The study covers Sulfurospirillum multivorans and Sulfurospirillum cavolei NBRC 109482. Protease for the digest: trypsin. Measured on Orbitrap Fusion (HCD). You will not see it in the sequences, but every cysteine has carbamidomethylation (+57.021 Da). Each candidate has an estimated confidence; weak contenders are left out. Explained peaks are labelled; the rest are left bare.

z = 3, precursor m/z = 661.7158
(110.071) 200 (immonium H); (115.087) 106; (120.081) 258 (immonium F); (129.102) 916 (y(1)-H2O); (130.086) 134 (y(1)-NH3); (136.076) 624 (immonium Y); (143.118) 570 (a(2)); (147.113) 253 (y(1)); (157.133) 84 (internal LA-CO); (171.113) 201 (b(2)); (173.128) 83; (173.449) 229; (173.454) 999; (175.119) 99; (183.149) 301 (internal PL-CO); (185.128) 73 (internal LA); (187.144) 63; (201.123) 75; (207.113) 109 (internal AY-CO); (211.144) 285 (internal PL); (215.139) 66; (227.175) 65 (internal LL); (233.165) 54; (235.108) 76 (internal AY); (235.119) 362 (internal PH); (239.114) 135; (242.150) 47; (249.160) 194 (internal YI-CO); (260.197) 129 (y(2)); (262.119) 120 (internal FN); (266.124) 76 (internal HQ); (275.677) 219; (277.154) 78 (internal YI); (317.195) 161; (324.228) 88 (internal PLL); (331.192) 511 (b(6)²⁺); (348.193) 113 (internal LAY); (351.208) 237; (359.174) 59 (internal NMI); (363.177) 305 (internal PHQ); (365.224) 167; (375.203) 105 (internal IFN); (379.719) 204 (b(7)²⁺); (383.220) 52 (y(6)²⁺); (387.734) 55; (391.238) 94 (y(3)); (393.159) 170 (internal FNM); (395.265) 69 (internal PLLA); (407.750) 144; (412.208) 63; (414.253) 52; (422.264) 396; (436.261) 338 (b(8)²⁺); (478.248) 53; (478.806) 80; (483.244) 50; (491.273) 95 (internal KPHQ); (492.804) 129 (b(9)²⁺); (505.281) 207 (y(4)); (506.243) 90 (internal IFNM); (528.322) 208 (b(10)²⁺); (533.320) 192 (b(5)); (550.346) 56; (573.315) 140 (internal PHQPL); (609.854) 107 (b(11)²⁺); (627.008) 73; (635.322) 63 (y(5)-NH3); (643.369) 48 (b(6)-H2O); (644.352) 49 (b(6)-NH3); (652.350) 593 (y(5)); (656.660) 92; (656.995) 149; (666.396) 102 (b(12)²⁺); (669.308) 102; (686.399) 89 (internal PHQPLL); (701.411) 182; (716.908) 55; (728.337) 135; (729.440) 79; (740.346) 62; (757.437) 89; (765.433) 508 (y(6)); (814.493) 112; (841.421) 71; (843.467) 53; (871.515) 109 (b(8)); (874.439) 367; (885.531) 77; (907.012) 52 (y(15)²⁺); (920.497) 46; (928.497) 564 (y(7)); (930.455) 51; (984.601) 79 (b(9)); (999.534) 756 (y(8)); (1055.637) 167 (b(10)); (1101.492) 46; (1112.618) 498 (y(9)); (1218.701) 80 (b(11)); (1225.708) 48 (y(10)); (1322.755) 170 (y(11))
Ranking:
#1 GLKPHQPLLAYIFNMIK	very high
Error: +4.0 ppm | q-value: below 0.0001 | Order not fixed by the main ion series: G1-L2, K3-H5